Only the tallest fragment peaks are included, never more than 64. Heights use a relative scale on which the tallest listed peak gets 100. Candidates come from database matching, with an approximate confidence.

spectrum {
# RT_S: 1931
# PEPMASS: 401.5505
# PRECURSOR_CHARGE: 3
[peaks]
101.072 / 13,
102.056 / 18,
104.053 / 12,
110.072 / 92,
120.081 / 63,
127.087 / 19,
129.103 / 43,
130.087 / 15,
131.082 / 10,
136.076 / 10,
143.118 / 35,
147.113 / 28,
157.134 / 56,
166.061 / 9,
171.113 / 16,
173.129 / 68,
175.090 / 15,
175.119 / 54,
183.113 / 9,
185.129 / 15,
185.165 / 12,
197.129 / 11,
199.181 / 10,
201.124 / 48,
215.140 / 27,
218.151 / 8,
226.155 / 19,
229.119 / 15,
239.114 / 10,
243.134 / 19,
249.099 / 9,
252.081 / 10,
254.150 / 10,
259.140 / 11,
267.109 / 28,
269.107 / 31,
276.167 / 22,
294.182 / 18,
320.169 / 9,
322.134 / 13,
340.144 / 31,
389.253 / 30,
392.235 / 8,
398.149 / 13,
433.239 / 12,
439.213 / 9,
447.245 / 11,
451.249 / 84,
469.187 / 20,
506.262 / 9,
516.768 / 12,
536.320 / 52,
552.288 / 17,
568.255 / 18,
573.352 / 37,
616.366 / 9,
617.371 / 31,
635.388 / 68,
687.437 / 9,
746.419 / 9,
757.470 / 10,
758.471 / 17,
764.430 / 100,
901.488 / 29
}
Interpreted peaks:
102.056,immonium E
104.053,immonium M
110.072,immonium H
120.081,immonium F
143.118,a2
171.113,b2
175.119,y1
197.129,int(LT-H2O)
201.124,int(EV-CO)
215.140,int(LT)
229.119,int(EV)
239.114,int(HE-CO)
249.099,int(HE-H2O)
259.140,y2-NH3
267.109,int(HE)
269.107,int(MH)
276.167,y2
340.144,int(AMH)
389.253,y3
398.149,int(MHE)
439.213,b4
451.249,y7²⁺
469.187,int(AMHE)
516.768,y8²⁺
536.320,y4
552.288,y9²⁺
568.255,b5
635.388,y5
746.419,y6-H2O
764.430,y6
901.488,y7
Matches:
* VAMHEVFLTR | secure, 99%
PTMs: none; Monoisotopic mass: 1201.6278 Da; Mass error: +1.6 ppm; Explained intensity: 63%; Bonds covered: 9 of 9; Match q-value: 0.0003; Protein: Sorting nexin (LOC116301225, A0A6P8IHR3); Location: 138-147; Precursor neutral mass: 1201.630 Da; Specificity: one end was not made by the enzyme; Residues whose order the peaks leave open: none

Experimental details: The sample under study is from Actinia fragacea. Conditions of this sample: extract: SDT buffer protein extract, trypsin digest. The protease here was trypsin. MS2 spectra: HCD, acquired on Q Exactive HF.